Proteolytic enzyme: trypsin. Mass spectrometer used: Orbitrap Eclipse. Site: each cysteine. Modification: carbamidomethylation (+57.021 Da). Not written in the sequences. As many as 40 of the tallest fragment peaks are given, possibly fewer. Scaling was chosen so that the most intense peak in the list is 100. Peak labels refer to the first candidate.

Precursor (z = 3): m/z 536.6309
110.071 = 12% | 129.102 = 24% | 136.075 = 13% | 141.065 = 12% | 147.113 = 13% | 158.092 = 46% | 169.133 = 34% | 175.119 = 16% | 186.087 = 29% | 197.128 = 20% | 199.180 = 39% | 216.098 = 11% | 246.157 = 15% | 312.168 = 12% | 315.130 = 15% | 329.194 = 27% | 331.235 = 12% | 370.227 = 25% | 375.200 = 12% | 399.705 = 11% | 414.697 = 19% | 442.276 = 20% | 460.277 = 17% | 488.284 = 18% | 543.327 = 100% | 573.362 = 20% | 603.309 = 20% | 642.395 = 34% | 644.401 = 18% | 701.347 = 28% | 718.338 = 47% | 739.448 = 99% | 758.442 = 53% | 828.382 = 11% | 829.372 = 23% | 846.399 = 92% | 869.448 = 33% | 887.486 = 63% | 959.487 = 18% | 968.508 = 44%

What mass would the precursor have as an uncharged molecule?
The calculation (m/z − 1.00728) × 3 returns 1606.871 Da.

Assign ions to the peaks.
175.119 (y1) | 329.194 (y3) | 442.276 (y4) | 543.327 (y5) | 642.395 (y6) | 739.448 (y7) | 370.227 (y7 2+) | 216.098 (b2) | 701.347 (b6) | 399.705 (b7 2+) | 158.092 (y1-NH3) | 312.168 (y3-NH3)

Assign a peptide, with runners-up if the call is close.
SQKVEEPAPVTLPGR (confident)

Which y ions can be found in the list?
y1, y3, y4, y5, y6 and y7.

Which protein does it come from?
RNA pseudouridine synthase superfamily protein (TGME49_306660, S8EVM2), residues 5153 to 5167.

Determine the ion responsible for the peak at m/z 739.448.
It is y7 at m/z 739.448: the last 7 residues (PVTLPGR), charge 1+.